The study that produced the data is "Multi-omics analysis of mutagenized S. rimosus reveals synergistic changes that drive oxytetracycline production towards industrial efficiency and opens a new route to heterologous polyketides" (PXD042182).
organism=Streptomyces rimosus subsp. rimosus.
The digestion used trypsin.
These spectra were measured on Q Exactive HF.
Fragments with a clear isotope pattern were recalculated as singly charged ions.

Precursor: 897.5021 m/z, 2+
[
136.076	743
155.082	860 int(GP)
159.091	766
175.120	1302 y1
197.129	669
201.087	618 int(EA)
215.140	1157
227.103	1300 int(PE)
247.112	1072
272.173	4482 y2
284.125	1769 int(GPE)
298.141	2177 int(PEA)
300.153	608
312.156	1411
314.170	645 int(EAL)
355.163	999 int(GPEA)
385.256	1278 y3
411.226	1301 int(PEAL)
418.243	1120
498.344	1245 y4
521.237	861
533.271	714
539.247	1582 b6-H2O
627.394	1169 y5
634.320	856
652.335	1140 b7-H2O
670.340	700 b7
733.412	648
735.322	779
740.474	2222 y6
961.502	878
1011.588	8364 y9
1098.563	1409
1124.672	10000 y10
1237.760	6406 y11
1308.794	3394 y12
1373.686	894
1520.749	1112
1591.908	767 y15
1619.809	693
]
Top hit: TTGPEALLDGVLELIPR (prob. 99%)
Mods: none
Molecular formula: C80H136N20O26
Calculated monoisotopic mass: 1792.9935 Da
Precursor error: -2.1 ppm
Share of listed intensity explained: 77%
Cleavages seen: 11 of 16
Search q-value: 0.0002
Taxon: Streptomyces rimosus
Observed mass: 1792.990 Da
Stretches of unproven order: G3-E5, D9-V11